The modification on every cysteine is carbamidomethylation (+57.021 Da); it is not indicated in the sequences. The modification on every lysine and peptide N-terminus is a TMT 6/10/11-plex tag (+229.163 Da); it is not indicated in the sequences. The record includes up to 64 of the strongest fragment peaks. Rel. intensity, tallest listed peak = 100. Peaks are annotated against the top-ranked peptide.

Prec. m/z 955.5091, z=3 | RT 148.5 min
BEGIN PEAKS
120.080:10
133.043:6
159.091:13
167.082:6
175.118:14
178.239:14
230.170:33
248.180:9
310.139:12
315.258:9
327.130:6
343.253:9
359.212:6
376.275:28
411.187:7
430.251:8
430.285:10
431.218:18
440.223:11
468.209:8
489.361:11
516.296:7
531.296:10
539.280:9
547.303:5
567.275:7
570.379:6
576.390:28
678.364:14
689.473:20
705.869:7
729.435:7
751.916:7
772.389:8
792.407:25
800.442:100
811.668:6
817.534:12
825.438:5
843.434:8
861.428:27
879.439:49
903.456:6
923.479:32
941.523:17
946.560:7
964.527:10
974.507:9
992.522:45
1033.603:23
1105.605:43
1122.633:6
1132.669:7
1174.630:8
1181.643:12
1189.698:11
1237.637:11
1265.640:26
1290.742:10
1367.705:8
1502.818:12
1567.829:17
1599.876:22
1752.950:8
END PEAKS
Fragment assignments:
376.28,y1 +K
489.36,y2 +L
576.39,y3 +S
689.47,y4 +L
817.53,y5 +Q
1033.60,y7 +SE
1132.67,y8 +V
1189.70,y9 +G
1290.74,y10 +T
1502.82,y12 +PD
751.92,y12²⁺
1599.88,y13 +P
800.44,y13²⁺
359.21,b1 +E
430.25,b2 +A
531.30,b3 +T
678.36,b4 +F
792.41,b5 +N
879.44,b6 +S
992.52,b7 +L
1105.61,b8 +L
1265.64,b9 +C
861.43,b6-H2O
974.51,b7-H2O
964.53,a7
1237.64,a9
310.14,PPD internal
411.19,PPDT internal
468.21,PPDTG internal
567.28,PPDTGV internal
120.08,immonium F
133.04,immonium C(cam)
230.17,cleaved tag
Proposed sequence: EATFNSLLCPPDTGVSEQLSLK
Confidence in the match: 99%
Chemical formula: C120[13C]8H208N28[15N]2O41S | Calculated monoisotopic mass: 2863.5043 Da | Precursor error: +0.4 ppm | Bonds covered: 19 of 21 | Source protein: Alpha-2-macroglobulin (A2M, A0ABI7YCN6) | Location: 903-924 | Taxon: Felis catus | Observed mass: 2863.505 Da | Residues whose order the peaks leave open: P11-D12, S16-E17

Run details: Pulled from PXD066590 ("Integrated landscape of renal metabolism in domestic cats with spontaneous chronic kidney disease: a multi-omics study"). This sample is of Felis catus origin. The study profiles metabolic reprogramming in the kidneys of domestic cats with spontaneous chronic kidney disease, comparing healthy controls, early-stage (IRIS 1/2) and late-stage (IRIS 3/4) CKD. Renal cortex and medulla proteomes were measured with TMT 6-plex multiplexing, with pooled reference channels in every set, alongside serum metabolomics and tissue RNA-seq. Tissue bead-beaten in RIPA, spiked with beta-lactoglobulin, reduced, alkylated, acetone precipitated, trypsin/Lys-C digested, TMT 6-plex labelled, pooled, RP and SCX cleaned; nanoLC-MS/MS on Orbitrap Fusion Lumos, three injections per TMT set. The sample: material: kidney cortex. The protease here was trypsin. Note that the instrument was Orbitrap Fusion Lumos.